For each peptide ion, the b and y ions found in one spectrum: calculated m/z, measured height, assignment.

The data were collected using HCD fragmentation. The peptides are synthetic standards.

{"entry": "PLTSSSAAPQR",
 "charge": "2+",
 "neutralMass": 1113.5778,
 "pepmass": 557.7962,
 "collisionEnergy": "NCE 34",
 "peak_list": [[175.12, 60, "y1"], [211.14, 318, "b2"], [312.19, 109, "b3"], [399.22, 19, "b4"], [400.23, 128, "y3"], [471.27, 77, "y4"], [542.30, 81, "y5"], [629.34, 160, "y6"], [716.37, 209, "y7"], [803.40, 388, "y8"], [904.45, 1000, "y9"], [1017.53, 238, "y10"]]}

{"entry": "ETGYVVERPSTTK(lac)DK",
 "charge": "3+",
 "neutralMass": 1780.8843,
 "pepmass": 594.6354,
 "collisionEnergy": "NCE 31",
 "peak_list": [[147.11, 215, "y1"], [231.10, 78, "b2"], [262.14, 131, "y2"], [288.12, 49, "b3"], [424.72, 12, "y7²⁺"], [451.18, 22, "b4"], [462.26, 44, "y3"], [502.77, 64, "y8²⁺"], [516.26, 4, "b9²⁺"], [567.29, 260, "y9²⁺"], [616.83, 1000, "y10²⁺"], [666.36, 810, "y11²⁺"], [747.89, 126, "y12²⁺"], [751.38, 1, "y6"], [760.88, 22, "b13²⁺"], [776.40, 342, "y13²⁺"], [826.93, 28, "y14²⁺"], [848.44, 81, "y7"], [1004.54, 6, "y8"], [1133.58, 6, "y9"], [1232.65, 11, "y10"]]}

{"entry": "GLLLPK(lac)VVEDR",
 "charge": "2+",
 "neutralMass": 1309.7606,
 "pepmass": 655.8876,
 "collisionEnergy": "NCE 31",
 "peak_list": [[171.11, 223, "b2"], [175.12, 323, "y1"], [284.20, 655, "b3"], [290.15, 38, "y2"], [397.28, 15, "b4"], [419.19, 35, "y3"], [457.75, 418, "y7²⁺"], [514.29, 33, "y8²⁺"], [518.26, 66, "y4"], [568.83, 17, "b10²⁺"], [617.33, 120, "y5"], [627.38, 15, "y10²⁺"], [793.52, 3, "b7"], [817.44, 46, "y6"], [914.49, 1000, "y7"], [1027.58, 140, "y8"], [1140.66, 56, "y9"]]}

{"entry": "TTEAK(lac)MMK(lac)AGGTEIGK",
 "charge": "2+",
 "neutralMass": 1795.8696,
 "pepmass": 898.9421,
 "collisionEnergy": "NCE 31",
 "peak_list": [[147.11, 93, "y1"], [203.10, 420, "b2"], [204.13, 944, "y2"], [317.22, 419, "y3"], [332.15, 374, "b3"], [403.18, 507, "b4"], [446.26, 239, "y4"], [547.31, 143, "y5"], [597.28, 15, "b10²⁺"], [603.30, 353, "b5"], [604.33, 238, "y6"], [661.35, 948, "y7"], [697.85, 11, "y12²⁺"], [732.39, 1000, "y8"], [734.34, 262, "b6"], [825.89, 13, "b15²⁺"], [865.38, 14, "b7"], [932.50, 599, "y9"], [1063.55, 792, "y10"], [1065.50, 26, "b8"], [1194.59, 879, "y11"], [1394.70, 190, "y12"], [1465.74, 116, "y13"]]}

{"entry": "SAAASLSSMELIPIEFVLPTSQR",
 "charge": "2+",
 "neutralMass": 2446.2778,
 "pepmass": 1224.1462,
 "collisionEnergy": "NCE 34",
 "peak_list": [[159.08, 35, "b2"], [175.12, 59, "y1"], [230.11, 71, "b3"], [301.15, 36, "b4"], [303.18, 10, "y2"], [388.18, 37, "b5"], [390.21, 20, "y3"], [491.26, 15, "y4"], [501.27, 46, "b6"], [588.30, 271, "b7"], [588.31, 271, "y5"], [675.33, 13, "b8"], [700.40, 13, "y12²⁺"], [701.39, 114, "y6"], [800.46, 32, "y7"], [935.41, 36, "b10"], [947.53, 93, "y8"], [1048.50, 20, "b11"], [1076.57, 46, "y9"], [1189.66, 13, "y10"], [1286.71, 1000, "y11"], [1399.79, 170, "y12"], [1512.88, 93, "y13"], [1641.92, 58, "y14"], [1772.96, 36, "y15"], [1859.98, 26, "b18"], [1859.99, 26, "y16"], [1947.03, 31, "y17"]]}

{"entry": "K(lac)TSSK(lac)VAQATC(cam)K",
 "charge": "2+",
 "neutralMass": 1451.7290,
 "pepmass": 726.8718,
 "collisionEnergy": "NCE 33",
 "peak_list": [[147.11, 252, "y1"], [302.17, 1000, "b2"], [389.20, 446, "b3"], [476.24, 137, "b4"], [676.35, 120, "b5"], [775.42, 66, "b6"]]}

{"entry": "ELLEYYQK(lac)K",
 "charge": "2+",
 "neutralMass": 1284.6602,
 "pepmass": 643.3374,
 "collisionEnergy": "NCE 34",
 "peak_list": [[147.11, 416, "y1"], [243.13, 240, "b2"], [347.23, 96, "y2"], [475.29, 422, "y3"], [638.35, 398, "y4"], [801.41, 601, "y5"], [930.46, 1000, "y6"], [1043.54, 311, "y7"]]}

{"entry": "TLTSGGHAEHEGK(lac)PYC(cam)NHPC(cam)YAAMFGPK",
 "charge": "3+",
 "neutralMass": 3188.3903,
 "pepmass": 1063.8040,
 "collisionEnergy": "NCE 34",
 "peak_list": [[147.11, 277, "y1"], [215.14, 416, "b2"], [244.17, 722, "y2"], [301.19, 1000, "y3"], [448.26, 665, "y4"], [579.30, 275, "y5"], [650.33, 285, "y6"], [654.32, 222, "b7"], [689.32, 231, "b13²⁺"], [721.37, 163, "y7"], [725.36, 142, "b8"], [819.38, 148, "b15²⁺"], [854.40, 297, "b9"], [884.43, 176, "y8"], [991.46, 243, "b10"], [1120.50, 312, "b11"], [1177.52, 126, "b12"], [1377.64, 744, "b13"]]}

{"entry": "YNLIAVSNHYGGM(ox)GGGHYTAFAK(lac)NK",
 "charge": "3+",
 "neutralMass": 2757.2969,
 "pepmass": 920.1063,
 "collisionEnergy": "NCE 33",
 "peak_list": [[147.11, 123, "y1"], [261.16, 158, "y2"], [278.11, 1000, "b2"], [391.20, 436, "b3"], [461.27, 207, "y3"], [532.31, 118, "y4"], [679.38, 121, "y5"], [750.41, 148, "y6"], [851.46, 84, "y7"], [1014.53, 108, "y8"], [1042.97, 123, "y19²⁺"], [1128.02, 115, "y21²⁺"], [1184.56, 91, "y22²⁺"]]}

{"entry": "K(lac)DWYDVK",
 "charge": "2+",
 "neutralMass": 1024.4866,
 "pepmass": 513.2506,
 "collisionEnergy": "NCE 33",
 "peak_list": [[147.11, 623, "y1"], [246.18, 1000, "y2"], [316.15, 649, "b2"], [361.21, 286, "y3"], [502.23, 401, "b3"], [524.27, 295, "y4"], [710.35, 537, "y5"], [780.32, 120, "b5"], [825.38, 550, "y6"]]}